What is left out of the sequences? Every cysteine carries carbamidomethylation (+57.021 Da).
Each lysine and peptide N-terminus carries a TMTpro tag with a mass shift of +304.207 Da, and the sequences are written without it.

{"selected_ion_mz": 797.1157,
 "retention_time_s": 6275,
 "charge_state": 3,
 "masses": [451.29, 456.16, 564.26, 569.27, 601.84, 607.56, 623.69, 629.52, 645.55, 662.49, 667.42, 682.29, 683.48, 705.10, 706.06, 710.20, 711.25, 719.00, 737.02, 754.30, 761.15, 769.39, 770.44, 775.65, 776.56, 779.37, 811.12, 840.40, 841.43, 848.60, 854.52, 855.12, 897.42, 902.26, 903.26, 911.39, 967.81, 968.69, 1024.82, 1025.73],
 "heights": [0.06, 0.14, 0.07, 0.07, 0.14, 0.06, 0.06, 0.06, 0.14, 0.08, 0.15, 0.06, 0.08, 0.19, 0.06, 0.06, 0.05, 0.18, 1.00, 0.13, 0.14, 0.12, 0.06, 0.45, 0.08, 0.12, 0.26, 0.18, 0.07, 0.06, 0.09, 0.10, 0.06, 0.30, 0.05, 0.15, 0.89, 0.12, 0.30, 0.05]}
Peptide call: DKELTGALIASLINCY
Assignment confidence: confident
Not ruled out: none
Precursor error: +1.4 ppm
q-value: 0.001
Protein match: Nuclear pore complex protein Nup155 (NUP155, O75694)
Location: 830-845
Protein's organism: Homo sapiens
Cleavage: one end was not made by the enzyme
Residues whose order the peaks leave open: D1-A7, C15-Y16
What each peak is: {"b13²⁺": 967.81, "b9²⁺": 775.65, "b14²⁺": 1024.82, "b12-H2O²⁺": 902.26, "b10²⁺": 811.12, "b8²⁺": 719.00, "y7": 840.40, "b12²⁺": 911.39, "y3": 456.16, "y6": 769.39, "b11²⁺": 854.52, "b7²⁺": 662.49, "y7 13C": 841.43, "y4": 569.27, "y5": 682.29, "y6 13C": 770.44}

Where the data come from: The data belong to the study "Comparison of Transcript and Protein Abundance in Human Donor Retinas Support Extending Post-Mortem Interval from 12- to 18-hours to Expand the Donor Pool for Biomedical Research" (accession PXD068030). The sample is from Homo sapiens. Recorded for this sample: material: retina (macular punch inferior to fovea); mixed in multiplex: post-mortem interval 12 h and 18 h, 7 donors; fraction: high pH fraction 35% acetonitrile. Enzymatic digestion was performed using trypsin. Fragmentation: CID; instrument: Orbitrap Eclipse. MS2 resolution: low (0.5 m/z tolerance).